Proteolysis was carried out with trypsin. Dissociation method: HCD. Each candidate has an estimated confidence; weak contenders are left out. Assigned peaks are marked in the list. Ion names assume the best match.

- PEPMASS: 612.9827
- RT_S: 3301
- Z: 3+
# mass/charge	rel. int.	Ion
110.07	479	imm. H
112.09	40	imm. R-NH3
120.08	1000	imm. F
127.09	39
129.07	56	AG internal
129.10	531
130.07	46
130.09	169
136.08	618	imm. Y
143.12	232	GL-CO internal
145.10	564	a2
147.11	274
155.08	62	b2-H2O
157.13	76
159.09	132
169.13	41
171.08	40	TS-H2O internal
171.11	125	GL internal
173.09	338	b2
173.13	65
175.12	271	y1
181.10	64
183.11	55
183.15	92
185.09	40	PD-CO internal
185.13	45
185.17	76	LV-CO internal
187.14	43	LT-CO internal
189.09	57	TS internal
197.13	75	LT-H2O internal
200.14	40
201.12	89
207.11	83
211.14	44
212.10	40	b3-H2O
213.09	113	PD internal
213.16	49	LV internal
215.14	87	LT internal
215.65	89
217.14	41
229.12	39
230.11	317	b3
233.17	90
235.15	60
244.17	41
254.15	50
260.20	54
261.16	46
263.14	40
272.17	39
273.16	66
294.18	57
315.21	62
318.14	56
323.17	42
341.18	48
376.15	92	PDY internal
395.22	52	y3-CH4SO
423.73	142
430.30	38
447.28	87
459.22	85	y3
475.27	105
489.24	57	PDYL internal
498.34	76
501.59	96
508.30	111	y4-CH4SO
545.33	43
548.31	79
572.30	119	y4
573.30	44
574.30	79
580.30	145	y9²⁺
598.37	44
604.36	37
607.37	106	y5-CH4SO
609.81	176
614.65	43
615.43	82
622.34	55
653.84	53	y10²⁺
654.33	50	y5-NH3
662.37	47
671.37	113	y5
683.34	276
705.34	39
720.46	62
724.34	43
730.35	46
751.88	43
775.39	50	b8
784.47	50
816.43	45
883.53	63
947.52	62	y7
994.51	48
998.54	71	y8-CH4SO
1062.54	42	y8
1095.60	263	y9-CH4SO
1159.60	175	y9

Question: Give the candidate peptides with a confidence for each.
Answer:
1. TAGLTSFPDYLVLHM(ox)R - 99%